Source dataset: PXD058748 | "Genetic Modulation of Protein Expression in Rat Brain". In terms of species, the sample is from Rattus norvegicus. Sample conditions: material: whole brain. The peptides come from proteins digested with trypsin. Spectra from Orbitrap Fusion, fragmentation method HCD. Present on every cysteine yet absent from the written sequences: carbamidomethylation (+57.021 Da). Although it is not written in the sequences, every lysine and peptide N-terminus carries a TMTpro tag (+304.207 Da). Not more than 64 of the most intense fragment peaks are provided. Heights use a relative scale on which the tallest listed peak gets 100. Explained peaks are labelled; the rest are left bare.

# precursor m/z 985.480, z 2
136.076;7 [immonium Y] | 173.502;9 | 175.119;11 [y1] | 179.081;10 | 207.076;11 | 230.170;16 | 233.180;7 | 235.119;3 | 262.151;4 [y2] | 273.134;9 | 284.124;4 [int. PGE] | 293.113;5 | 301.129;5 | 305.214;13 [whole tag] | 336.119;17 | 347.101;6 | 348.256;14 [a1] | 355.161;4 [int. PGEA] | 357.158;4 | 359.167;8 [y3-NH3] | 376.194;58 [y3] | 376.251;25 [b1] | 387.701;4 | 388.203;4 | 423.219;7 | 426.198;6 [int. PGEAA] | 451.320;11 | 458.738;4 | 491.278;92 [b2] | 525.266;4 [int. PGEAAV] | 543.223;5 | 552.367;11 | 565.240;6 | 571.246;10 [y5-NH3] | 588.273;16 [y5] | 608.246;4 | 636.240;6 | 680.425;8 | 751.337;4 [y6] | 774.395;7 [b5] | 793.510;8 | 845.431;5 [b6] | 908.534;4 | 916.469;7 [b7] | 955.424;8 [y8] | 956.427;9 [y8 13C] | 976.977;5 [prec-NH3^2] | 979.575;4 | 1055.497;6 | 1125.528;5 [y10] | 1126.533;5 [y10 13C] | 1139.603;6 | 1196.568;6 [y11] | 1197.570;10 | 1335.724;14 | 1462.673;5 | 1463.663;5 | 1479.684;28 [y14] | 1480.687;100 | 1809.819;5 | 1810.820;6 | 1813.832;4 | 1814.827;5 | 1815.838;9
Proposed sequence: ADPGEAAVGFYPDNSR
Estimated probability: 99%
Elemental formula: C80[13C]7H129N21[15N]2O29
Monoisotopic mass: 1968.9502 Da
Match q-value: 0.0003
Observed mass: 1968.945 Da
Order not fixed by the main ion series: P3-E5, G9-F10, P12-D13